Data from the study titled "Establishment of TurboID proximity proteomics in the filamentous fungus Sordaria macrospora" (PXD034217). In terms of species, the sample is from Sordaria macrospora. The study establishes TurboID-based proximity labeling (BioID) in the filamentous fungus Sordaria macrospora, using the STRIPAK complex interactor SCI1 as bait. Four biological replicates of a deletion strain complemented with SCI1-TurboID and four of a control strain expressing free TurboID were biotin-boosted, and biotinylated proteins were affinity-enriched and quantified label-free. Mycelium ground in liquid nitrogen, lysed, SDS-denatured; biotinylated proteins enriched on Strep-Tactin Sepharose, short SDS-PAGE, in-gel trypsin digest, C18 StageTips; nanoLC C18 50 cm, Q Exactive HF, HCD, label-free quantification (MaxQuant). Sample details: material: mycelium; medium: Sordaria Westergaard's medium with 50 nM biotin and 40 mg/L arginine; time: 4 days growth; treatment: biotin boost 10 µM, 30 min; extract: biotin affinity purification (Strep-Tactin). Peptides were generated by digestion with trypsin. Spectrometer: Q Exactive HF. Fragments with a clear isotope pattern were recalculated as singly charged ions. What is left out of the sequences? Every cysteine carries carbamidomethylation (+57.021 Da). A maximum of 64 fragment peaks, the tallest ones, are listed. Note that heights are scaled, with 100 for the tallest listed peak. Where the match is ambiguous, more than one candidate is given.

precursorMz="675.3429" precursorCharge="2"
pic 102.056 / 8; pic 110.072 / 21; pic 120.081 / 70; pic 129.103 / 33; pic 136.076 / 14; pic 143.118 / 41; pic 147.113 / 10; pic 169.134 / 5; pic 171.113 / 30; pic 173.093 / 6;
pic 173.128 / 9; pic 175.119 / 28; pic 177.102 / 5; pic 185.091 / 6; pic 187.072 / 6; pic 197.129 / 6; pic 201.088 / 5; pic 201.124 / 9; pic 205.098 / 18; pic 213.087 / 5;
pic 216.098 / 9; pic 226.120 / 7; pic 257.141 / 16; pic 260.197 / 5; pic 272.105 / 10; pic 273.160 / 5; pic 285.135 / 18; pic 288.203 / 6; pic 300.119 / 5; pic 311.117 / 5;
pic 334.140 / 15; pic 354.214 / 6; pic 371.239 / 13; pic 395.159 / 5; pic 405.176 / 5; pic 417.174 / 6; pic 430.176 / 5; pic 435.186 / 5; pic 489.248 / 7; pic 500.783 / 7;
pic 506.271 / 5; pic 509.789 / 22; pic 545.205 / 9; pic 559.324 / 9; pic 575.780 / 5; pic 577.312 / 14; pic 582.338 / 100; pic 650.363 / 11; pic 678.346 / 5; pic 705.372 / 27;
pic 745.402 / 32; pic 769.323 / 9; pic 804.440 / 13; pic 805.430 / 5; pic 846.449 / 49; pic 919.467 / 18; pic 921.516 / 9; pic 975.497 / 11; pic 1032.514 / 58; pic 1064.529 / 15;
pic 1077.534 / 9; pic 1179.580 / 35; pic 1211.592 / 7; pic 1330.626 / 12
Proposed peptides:
1. AVFGETYPNPVR [firm]
Formula: C62H92N16O18 | Calculated mass: 1348.6776 Da | Matched intensity: 56% | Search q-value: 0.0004 | Source protein: Alanine--tRNA ligase (ALA1, A0A8S8ZG11) | Residues: 822-833 | Stretches of unproven order: A1-V2, P8-N9, P10-V11
Peak annotations:
102.056,Imm-E
120.081,Imm-F
136.076,Imm-Y
143.118,a2+
169.134,internal PV-CO
171.113,b2+
175.119,y1+
177.102,internal FG-CO
187.072,internal GE
197.129,internal PV
205.098,internal FG
334.140,internal FGE
354.214,y3-NH3+
371.239,y3+
435.186,internal FGET
582.338,y5+
745.402,y6+
846.449,y7+
975.497,y8+
1032.514,y9+
1179.580,y10+